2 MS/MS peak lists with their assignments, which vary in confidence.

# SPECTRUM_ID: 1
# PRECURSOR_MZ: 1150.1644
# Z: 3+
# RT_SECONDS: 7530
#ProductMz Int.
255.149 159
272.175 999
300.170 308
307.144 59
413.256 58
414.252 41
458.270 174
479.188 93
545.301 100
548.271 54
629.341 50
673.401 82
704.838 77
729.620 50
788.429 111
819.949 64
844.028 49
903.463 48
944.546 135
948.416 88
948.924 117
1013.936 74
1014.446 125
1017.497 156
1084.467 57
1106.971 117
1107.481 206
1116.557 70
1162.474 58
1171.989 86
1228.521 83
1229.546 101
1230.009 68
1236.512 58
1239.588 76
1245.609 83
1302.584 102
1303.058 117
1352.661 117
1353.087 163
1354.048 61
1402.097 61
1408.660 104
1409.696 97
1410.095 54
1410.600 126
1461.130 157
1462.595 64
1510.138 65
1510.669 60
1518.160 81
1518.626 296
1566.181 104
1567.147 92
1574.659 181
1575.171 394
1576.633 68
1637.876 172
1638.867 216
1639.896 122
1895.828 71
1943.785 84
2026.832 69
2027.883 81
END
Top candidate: WILDTDTFN(deam)EWMNEEDYEVNDDKSPVSR
Estimated confidence: 45%
Alternative assignments: WILDTDTFNEWMNEEDYEVNDDKSPVSR selected as M+1 (confidence 15%)
Identified fragments for the leading candidate: {"458.270": "y4", "545.301": "y5", "673.401": "y6", "788.429": "y7", "903.463": "y8", "1017.497": "y9", "1116.557": "y10", "1245.609": "y11", "1408.660": "y12", "704.838": "y12++", "1895.828": "y16", "948.416": "y16++", "2026.832": "y17", "1013.936": "y17++", "1106.971": "y18++", "1353.087": "y22++", "1410.600": "y23++", "1461.130": "y24++", "1518.626": "y25++", "1575.171": "y26++", "300.170": "b2", "413.256": "b3", "629.341": "b5", "1107.481": "b9", "1162.474": "y19-H2O++", "1402.097": "y23-NH3++", "1566.181": "y26-H2O++", "272.175": "a2", "948.924": "y16++ 13C", "1014.446": "y17++ 13C"}

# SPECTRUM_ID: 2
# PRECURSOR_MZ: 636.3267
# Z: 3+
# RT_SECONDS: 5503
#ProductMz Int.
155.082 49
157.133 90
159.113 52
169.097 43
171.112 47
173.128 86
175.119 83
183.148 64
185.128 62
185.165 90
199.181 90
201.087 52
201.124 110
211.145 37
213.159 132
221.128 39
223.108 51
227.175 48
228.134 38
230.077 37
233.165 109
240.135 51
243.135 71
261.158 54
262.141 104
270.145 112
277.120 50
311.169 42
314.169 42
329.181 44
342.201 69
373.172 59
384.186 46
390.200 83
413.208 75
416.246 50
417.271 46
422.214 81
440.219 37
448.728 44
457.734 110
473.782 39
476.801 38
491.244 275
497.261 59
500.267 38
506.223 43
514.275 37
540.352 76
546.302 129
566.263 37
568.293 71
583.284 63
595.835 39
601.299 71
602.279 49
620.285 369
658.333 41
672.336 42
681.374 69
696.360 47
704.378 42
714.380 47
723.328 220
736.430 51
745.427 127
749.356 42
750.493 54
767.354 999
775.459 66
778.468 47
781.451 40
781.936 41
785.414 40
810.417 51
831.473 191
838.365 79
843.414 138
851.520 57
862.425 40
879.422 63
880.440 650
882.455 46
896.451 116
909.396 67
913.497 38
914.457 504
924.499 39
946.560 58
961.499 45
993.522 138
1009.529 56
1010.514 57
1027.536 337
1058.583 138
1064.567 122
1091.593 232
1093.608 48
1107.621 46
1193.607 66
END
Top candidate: EKAANSLEALIFETQDK
Estimated confidence: 75%
Identified fragments: {"262.141": "y2", "390.200": "y3", "491.244": "y4", "620.285": "y5", "767.354": "y6", "384.186": "y6++", "880.440": "y7", "993.522": "y8", "497.261": "y8++", "1064.567": "y9", "1193.607": "y10", "329.181": "b3", "601.299": "b6", "714.380": "b7", "843.414": "b8", "422.214": "b8++", "914.457": "b9", "457.734": "b9++", "1027.536": "b10", "514.275": "b10++", "373.172": "y3-NH3", "602.279": "y5-H2O", "749.356": "y6-H2O", "862.425": "y7-H2O", "240.135": "b2-H2O", "311.169": "b3-H2O", "583.284": "b6-H2O", "696.360": "b7-H2O", "413.208": "b8-H2O++", "896.451": "b9-H2O", "448.728": "b9-H2O++", "1009.529": "b10-H2O", "1010.514": "b10-NH3", "157.133": "internal AL-CO", "173.128": "internal SL-CO", "185.128": "internal AL", "199.181": "internal LI-CO", "201.087": "internal EA", "201.124": "internal SL", "227.175": "internal LI", "233.165": "internal IF-CO", "243.135": "internal LE", "261.158": "internal IF", "277.120": "internal FE", "314.169": "internal LEA", "506.223": "internal FETQ"}

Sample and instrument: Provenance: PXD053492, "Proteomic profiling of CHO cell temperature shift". The sample originates from Cricetulus griseus. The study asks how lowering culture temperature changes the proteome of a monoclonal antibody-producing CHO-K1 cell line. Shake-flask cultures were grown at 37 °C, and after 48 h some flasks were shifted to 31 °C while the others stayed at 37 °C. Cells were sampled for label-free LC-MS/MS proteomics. The sample: strain: CHO-K1 (monoclonal antibody producing); material: cells; medium: SFM-II; treatment: temperature shift to 31 °C. Proteolysis: trypsin. Fragmentation by HCD; spectra measured on Orbitrap Eclipse.